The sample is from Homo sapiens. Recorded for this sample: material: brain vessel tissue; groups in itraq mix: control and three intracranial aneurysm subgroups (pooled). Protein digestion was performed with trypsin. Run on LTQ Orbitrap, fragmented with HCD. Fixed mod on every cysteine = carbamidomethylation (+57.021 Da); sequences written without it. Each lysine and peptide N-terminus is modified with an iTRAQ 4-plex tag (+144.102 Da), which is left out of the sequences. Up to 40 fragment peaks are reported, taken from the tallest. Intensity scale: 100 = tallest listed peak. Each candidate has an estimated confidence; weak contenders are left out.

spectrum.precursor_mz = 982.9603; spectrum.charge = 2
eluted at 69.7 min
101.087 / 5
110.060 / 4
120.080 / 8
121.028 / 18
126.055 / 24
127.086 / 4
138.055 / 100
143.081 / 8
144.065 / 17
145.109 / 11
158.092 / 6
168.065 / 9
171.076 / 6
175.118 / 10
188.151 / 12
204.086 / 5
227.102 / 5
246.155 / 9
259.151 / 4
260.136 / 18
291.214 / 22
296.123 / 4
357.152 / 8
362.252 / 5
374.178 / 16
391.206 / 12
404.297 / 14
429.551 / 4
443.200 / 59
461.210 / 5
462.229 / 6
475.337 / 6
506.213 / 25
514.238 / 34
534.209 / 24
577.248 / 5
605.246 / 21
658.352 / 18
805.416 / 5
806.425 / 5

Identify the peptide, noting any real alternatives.
DNCAPESIEFPVSEAR
Chance of being right: 99%

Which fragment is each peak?
506.213: a3, 534.209: b3, 605.246: b4, 658.352: y6, 260.136: b1, 374.178: b2, 145.109: whole tag, 175.118: y1, 246.155: y2, 357.152: b2-NH3, 120.080: immonium F, 462.229: y4, 158.092: y1-NH3, 805.416: y7, 577.248: a4